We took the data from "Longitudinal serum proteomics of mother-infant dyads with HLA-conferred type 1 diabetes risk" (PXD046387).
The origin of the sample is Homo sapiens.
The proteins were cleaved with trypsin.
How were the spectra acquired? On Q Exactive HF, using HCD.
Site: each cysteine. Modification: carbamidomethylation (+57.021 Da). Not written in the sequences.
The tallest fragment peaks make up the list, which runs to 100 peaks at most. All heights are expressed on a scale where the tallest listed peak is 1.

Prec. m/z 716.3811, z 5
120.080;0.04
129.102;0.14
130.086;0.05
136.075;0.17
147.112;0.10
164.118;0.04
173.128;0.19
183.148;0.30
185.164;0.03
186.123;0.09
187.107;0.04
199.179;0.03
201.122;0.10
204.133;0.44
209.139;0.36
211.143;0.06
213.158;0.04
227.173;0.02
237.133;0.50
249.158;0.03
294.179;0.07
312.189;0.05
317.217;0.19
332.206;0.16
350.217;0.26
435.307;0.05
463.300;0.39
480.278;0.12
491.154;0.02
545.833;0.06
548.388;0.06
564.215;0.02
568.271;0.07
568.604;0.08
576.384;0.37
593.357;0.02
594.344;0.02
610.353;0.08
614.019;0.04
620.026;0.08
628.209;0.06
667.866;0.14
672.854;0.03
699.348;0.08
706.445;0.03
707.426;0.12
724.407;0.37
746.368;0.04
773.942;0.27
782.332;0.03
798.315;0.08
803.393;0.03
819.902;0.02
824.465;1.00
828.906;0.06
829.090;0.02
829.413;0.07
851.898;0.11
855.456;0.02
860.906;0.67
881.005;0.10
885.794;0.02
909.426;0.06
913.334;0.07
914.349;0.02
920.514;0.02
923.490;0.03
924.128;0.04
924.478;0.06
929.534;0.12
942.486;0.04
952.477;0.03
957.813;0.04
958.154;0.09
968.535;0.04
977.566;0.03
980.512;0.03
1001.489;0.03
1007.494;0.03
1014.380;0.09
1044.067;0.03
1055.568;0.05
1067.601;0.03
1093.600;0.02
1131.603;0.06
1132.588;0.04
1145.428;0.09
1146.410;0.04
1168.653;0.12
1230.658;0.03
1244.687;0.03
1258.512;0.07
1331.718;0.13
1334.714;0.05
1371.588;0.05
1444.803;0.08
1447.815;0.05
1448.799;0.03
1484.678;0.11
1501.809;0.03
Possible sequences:
- HVIILMTDGLHNM[+15.9949]GGDPITVIDEIRDLLYIGK - high
PTMs: oxidation on M13
Elemental formula: C159H261N41O48S2
Theoretical neutral mass: 3576.8684 Da
Precursor mass error: +0.2 ppm
Intensity explained: 79%
Bond coverage: 28 of 31
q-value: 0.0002
Observed mass: 3576.869 Da
Order not fixed by the main ion series: H1-V2, R25-D26
Fragment assignments: 129.102 -> y1-H2O, 130.086 -> y1-NH3, 136.075 -> immonium Y, 147.112 -> y1, 173.128 -> internal-TV-CO, 183.148 -> internal-PI-CO, 185.164 -> internal-VI-CO, 186.123 -> y2-H2O, 187.107 -> y2-NH3, 199.179 -> internal-II-CO, 201.122 -> internal-TV, 204.133 -> y2, 209.139 -> a2, 211.143 -> internal-PI, 213.158 -> internal-VI, 227.173 -> internal-II, 237.133 -> b2, 294.179 -> internal-PIT-H2O, 312.189 -> internal-PIT, 317.217 -> y3, 332.206 -> b3-H2O, 350.217 -> b3, 435.307 -> a4, 463.300 -> b4, 480.278 -> y4, 545.833 -> y9^2, 548.388 -> a5, 576.384 -> b5, 593.357 -> y5, 610.353 -> y10^2, 620.026 -> y16^3, 667.866 -> y11^2, 672.854 -> b12^2, 706.445 -> y6, 707.426 -> b6, 724.407 -> y12^2, 746.368 -> b13^2, 773.942 -> y13^2, 803.393 -> b15^2, 824.465 -> y14^2, 829.090 -> y22^3, 851.898 -> b16-H2O^2, 860.906 -> b16^2, 881.005 -> y15^2, 885.794 -> y24^3, 909.426 -> b17^2, 923.490 -> b8, 924.128 -> y25^3, 929.534 -> y16^2, 957.813 -> y26^3, 958.154 -> y26^3+i, 977.566 -> y8, 980.512 -> b9, 1001.489 -> y27^3, 1007.494 -> b19-H2O^2, 1044.067 -> y19^2, 1093.600 -> b10, 1230.658 -> b11, 1334.714 -> y11, 1447.815 -> y12